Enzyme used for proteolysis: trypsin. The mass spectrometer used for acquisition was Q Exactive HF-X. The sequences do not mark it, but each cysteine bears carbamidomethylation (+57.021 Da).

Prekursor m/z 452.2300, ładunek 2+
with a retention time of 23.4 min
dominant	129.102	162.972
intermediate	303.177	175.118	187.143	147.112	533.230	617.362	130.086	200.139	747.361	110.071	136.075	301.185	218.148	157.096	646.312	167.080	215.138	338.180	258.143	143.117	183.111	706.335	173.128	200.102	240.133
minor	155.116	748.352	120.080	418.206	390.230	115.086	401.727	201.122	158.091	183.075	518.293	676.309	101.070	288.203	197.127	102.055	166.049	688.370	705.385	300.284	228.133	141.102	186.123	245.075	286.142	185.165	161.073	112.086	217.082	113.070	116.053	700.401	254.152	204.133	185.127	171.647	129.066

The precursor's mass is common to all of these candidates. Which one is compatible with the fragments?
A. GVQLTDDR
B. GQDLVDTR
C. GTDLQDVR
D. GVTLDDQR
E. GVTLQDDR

GVTLDDQR (D). For the b and y ions, the match counts are 3 for A, 1 for B, 1 for C, 8 for D and 6 for E.

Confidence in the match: confident, 99%
Assigned peaks: 129.102 = a2 | 303.177 = y2 | 175.118 = y1 | 533.230 = y4 | 747.361 = y6 | 157.096 = b2 | 646.312 = y5 | 258.143 = b3 | 240.133 = b3-H2O | 418.206 = y3 | 158.091 = y1-NH3 | 101.070 = imm(Q) | 112.086 = imm(R-NH3)